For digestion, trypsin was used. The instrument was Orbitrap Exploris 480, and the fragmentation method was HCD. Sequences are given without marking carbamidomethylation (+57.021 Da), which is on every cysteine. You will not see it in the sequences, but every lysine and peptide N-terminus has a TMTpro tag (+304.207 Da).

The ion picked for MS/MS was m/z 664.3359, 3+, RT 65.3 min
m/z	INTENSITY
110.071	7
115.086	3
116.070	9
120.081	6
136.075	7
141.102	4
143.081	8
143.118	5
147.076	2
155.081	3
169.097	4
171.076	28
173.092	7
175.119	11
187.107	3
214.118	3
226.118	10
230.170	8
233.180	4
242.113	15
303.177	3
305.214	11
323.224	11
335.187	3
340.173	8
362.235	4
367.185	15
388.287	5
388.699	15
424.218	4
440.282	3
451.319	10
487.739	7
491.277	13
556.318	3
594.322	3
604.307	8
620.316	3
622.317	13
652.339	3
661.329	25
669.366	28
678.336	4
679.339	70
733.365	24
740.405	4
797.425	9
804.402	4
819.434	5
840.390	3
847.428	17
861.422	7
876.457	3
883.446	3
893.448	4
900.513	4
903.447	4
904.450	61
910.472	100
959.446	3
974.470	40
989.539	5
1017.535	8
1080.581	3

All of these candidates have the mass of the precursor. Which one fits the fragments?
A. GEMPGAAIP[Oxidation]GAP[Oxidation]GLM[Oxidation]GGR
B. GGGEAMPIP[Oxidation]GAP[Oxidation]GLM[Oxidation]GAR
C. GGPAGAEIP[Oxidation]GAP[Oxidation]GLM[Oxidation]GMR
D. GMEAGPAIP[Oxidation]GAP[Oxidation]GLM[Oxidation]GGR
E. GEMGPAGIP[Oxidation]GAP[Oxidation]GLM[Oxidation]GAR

E, that is, GEMGPAGIP[Oxidation]GAP[Oxidation]GLM[Oxidation]GAR. Matched b and y ions per candidate: 5 for A, 12 for B, 2 for C, 4 for D and 16 for E.

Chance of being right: 0.90
Matched peaks: 175.119 is y1; 303.177 is y3; 620.316 is y6; 733.365 is y7; 367.185 is y7²⁺; 804.402 is y8; 861.422 is y9; 974.470 is y10; 487.739 is y10²⁺; 362.235 is b1; 491.277 is b2; 622.317 is b3; 679.339 is b4; 847.428 is b6; 904.450 is b7; 1017.535 is b8; 556.318 is y6-CH4SO; 669.366 is y7-CH4SO; 335.187 is y7-CH4SO²⁺; 740.405 is y8-CH4SO; 797.425 is y9-CH4SO; 910.472 is y10-CH4SO; 1080.581 is y12-CH4SO; 604.307 is b3-H2O; 661.329 is b4-H2O; 594.322 is a3; 819.434 is a6; 876.457 is a7; 989.539 is a8; 141.102 is internal PA-CO; 143.081 is internal P[Oxidation]G-CO; 155.081 is internal GP; 169.097 is internal PA; 171.076 is internal P[Oxidation]G; 226.118 is internal GPA; 242.113 is internal P[Oxidation]GA; 305.214 is intact tag